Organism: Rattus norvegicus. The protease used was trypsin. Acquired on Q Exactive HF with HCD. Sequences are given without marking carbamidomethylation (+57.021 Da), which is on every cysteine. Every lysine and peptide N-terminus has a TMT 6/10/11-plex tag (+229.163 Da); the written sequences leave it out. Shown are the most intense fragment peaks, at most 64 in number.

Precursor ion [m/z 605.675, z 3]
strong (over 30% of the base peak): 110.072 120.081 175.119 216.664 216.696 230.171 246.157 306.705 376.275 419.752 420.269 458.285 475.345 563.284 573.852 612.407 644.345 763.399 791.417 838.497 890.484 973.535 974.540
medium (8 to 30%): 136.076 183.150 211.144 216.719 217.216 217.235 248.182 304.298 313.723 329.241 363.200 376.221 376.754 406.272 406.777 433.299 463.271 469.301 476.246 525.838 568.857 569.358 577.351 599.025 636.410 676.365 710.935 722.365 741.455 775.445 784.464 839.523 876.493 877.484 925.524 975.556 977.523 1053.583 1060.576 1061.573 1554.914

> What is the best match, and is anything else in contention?
VAEDFVSPEHVK
Probability correct: 99%

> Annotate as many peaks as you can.
376.275 y1 | 110.072 immonium H | 475.345 y2 | 644.345 b4 | 791.417 b5 | 230.171 whole tag | 419.752 y5++ | 306.705 y3++ | 838.497 y5 | 890.484 b6 | 120.081 immonium F | 612.407 y3 | 977.523 b7 | 463.271 y6++ | 329.241 b1 | 741.455 y4 | 925.524 y6
Further peaks fit a co-eluting peptide: RPAVVSPLSLSTEAR (3+, m/z 604.69): 175.119 y1 | 246.157 y2 | 476.246 y4 | 563.284 y5 | 676.365 y6 | 763.399 y7 | 973.535 y9